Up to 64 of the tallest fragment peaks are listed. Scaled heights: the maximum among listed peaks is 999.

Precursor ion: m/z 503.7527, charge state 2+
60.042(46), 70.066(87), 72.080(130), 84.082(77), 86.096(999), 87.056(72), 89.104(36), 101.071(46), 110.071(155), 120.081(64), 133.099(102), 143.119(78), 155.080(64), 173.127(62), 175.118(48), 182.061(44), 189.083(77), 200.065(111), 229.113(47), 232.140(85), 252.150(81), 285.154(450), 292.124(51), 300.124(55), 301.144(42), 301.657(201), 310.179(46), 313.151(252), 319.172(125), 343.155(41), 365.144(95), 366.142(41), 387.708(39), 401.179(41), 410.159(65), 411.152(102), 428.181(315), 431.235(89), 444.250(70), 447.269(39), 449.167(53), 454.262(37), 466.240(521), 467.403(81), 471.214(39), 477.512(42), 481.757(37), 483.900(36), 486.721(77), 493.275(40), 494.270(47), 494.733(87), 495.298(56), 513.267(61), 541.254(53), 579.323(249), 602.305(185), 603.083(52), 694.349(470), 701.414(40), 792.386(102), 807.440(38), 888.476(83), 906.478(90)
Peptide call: (fo)-GNLDIFSGR
Assignment confidence: probable, 90%
Elemental formula: C43H67N13O15; Calculated mass: 1005.4880 Da; Precursor error: +2.9 ppm; Observed mass: 1005.491 Da; Residues the ladder does not order: G1-N2
Labelled peaks:
60.042(46) = ?, 70.066(87) = ?, 72.080(130) = ?, 84.082(77) = ?, 86.096(999) = Imm-L/I, 87.056(72) = Imm-N, 89.104(36) = ?, 101.071(46) = ?, 110.071(155) = ?, 120.081(64) = Imm-F, 133.099(102) = ?, 143.119(78) = ?, 155.080(64) = ?, 173.127(62) = ?, 175.118(48) = y1, 182.061(44) = ?, 189.083(77) = ?, 200.065(111) = b2, 229.113(47) = ?, 232.140(85) = y2, 252.150(81) = ?, 285.154(450) = a3, 292.124(51) = ?, 300.124(55) = ?, 301.144(42) = ?, 301.657(201) = ?, 310.179(46) = ?, 313.151(252) = b3, 319.172(125) = y3, 343.155(41) = ?, 365.144(95) = ?, 366.142(41) = ?, 387.708(39) = ?, 401.179(41) = ?, 410.159(65) = b4-H2O, 411.152(102) = b4-NH3, 428.181(315) = b4, 431.235(89) = ?, 444.250(70) = ?, 447.269(39) = ?, 449.167(53) = ?, 454.262(37) = ?, 466.240(521) = y4, 467.403(81) = ?, 471.214(39) = ?, 477.512(42) = ?, 481.757(37) = ?, 483.900(36) = ?, 486.721(77) = ?, 493.275(40) = ?, 494.270(47) = ?, 494.733(87) = ?, 495.298(56) = ?, 513.267(61) = a5, 541.254(53) = b5, 579.323(249) = y5, 602.305(185) = ?, 603.083(52) = ?, 694.349(470) = y6, 701.414(40) = ?, 792.386(102) = ?, 807.440(38) = y7, 888.476(83) = ?, 906.478(90) = ?

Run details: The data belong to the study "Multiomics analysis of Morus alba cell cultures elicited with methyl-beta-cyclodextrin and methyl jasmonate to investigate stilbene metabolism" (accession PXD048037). The biological material was derived from Morus alba. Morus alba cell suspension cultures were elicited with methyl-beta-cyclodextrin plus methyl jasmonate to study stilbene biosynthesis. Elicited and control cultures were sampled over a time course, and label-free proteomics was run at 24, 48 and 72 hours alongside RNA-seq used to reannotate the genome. The sample: material: suspension culture cells; extract: total protein, phenol extraction, tryptic digest; treatment: control (unelicited); time: 24 h. Protease for the digest: trypsin. Fragmentation: CID; instrument: 6550 iFunnel Q-TOF LC/MS.